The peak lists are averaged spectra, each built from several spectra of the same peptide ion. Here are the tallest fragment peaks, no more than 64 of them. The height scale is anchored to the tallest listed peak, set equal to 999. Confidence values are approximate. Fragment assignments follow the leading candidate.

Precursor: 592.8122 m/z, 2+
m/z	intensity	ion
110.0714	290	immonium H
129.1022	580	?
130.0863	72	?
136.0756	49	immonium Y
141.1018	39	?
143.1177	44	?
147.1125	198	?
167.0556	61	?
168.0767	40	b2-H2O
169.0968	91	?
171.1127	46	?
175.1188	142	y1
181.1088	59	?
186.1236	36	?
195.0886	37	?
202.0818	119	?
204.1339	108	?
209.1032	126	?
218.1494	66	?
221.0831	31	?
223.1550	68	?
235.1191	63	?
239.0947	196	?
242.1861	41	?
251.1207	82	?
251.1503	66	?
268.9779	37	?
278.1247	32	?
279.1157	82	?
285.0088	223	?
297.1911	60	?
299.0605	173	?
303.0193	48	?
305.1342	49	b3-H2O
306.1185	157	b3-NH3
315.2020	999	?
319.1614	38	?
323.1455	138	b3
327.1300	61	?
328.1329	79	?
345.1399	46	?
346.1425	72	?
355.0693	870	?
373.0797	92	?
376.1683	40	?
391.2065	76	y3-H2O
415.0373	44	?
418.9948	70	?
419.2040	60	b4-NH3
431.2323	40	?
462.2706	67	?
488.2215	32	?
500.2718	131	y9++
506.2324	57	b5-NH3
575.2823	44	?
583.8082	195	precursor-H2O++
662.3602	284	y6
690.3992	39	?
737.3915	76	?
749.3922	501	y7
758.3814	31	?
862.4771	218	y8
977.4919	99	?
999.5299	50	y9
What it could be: {"QGHISPGVYAR": "99%"}
Modified residues: none; Explained intensity: 30%; Backbone bonds with an ion: 5 of 10; Source protein: Pyruvate dehydrogenase E1 component (aceE, P0AFG8); Stretches of unproven order: Q1-G2, P6-A10

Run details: Sample origin: Escherichia coli. Fragmentation was done with HCD.